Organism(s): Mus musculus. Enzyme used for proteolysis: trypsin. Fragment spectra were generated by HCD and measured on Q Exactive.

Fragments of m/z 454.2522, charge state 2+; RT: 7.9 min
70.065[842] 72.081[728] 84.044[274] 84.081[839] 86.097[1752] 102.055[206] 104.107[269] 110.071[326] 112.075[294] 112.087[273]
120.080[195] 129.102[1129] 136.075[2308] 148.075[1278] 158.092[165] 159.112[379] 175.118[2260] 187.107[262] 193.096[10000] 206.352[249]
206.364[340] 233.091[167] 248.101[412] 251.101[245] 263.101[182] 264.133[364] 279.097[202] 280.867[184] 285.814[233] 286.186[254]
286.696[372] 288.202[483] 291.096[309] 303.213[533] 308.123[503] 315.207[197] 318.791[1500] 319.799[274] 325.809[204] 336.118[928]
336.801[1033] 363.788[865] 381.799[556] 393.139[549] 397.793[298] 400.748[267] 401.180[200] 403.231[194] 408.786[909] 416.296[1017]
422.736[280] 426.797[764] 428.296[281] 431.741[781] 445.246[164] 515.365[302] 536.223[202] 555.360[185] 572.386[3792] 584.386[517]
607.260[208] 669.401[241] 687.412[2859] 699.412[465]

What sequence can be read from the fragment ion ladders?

The 2+ precursor at m/z 454.2522 corresponds to a neutral mass of 906.490 Da.

Reading from the C-terminal end, the y series starts at water plus a proton (19.018):
y1 175.118: +156.100 = R
y2 303.213: +128.095 = K
y3 416.296: +113.083 = L/I
y4 515.365: +99.069 = V
y5 572.386: +57.021 = G
y6 687.412: +115.026 = D
Taking the last y ion from MH+ leaves 220.09 = Y with the terminal +57.02

b series, read from the N-terminus, starting from a proton (1.007):
b? 336.118: +335.111 = an open gap
b? 393.139: +57.021 = G

The peptide assignment is (cam)-YDGVIKR, for which the calculated mass is 906.492 Da. The mass differences alone cannot distinguish L from I.

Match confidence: highly likely
Annotated peaks: 72.081 = V immonium, 84.081 = K-NH3 immonium, 86.097 = L/I immonium, 112.087 = R-NH3 immonium, 136.075 = Y immonium, 158.092 = y1-NH3, 175.118 = y1, 193.096 = a1, 286.186 = y2-NH3, 286.696 = y5++, 303.213 = y2, 308.123 = a2, 336.118 = b2, 393.139 = b3, 416.296 = y3, 445.246 = p-H2O++, 515.365 = y4, 555.360 = y5-NH3, 572.386 = y5, 669.401 = y6-H2O, 687.412 = y6